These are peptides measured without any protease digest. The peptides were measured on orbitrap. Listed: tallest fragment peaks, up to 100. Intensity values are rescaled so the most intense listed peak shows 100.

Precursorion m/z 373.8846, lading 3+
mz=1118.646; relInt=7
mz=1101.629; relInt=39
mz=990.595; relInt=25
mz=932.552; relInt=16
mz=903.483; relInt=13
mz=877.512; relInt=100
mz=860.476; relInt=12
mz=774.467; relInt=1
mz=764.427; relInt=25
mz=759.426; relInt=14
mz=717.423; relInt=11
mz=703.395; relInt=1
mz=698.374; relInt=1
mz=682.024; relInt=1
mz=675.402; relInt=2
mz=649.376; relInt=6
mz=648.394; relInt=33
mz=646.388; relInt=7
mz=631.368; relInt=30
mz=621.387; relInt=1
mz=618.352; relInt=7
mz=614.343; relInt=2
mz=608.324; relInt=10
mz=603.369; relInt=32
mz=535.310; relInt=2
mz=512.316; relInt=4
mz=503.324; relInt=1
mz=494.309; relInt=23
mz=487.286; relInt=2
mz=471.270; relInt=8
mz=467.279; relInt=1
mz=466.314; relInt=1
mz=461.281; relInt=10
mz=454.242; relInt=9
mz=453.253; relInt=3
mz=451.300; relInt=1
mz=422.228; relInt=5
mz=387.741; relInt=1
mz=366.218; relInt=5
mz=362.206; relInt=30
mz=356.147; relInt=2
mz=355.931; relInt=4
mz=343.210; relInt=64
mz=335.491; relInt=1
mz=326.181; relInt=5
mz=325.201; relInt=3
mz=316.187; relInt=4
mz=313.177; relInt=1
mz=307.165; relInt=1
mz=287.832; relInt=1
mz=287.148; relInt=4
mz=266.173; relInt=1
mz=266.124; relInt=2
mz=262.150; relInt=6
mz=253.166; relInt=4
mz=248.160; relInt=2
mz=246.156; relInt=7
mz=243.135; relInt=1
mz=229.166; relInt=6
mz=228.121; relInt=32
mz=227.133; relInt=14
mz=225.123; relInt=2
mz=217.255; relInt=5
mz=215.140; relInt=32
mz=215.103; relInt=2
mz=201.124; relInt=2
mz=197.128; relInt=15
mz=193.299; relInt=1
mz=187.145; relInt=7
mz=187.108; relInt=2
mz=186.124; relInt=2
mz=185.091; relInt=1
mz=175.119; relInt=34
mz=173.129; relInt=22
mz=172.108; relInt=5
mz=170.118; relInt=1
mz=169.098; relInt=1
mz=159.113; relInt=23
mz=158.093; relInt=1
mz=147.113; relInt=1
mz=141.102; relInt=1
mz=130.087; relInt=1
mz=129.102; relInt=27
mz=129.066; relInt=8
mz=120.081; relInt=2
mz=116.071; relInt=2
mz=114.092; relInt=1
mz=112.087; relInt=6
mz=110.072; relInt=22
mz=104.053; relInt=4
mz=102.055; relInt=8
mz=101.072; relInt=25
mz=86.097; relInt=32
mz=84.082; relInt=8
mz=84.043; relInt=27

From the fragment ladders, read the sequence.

The precursor ion at m/z 373.8846 carries charge 3+, so its neutral mass is 1118.632 Da.

Take water plus a proton (19.018) as the start and read the y series from the C-terminus:
y1 175.119: +156.101 = R
y2 246.156: +71.037 = A
y3 343.210: +97.054 = P
y4 471.270: +128.060 = Q
y5 608.324: +137.054 = H
y6 764.427: +156.103 = R
y7 877.512: +113.085 = L/I
y8 990.595: +113.083 = L/I
End of the y ladder to MH+: 129.04 = E

b series | from N-terminus | start H+ (1.007):
b2 243.135: +242.128 = possibly E + L/I, or K + N
b4 512.316: +269.181 = possibly L/I + R
b5 649.376: +137.060 = H

Peptide matched to the spectrum: EILRHQPAR, computed mass 1118.631 Da. The ladders do not distinguish L from I.

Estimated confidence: confident
Labelled peaks:
y7: 877.512
y3: 343.210
y1: 175.119
immonium L/I: 86.097
a2: 215.140
b5-H2O: 631.368
immonium E-H2O: 84.043
y6: 764.427
immonium Q: 101.072
y8: 990.595
b4-H2O: 494.309
immonium H: 110.072
b6-H2O: 759.426
y7-NH3: 860.476
y5: 608.324
y4-NH3: 454.242
y4: 471.270
a1: 102.055
y2: 246.156
b5: 649.376
immonium R-NH3: 112.087
y3^2: 172.108
y3-NH3: 326.181
internal-RHQ: 422.228
b5-H2O^2: 316.187
b4: 512.316
y3-H2O: 325.201
b2-H2O: 225.123
y8-NH3^2: 487.286
internal-HQ: 266.124
internal-LRHQ: 535.310
y1-NH3: 158.093
a5: 621.387
internal-PA: 169.098
internal-PA-CO: 141.102
b2: 243.135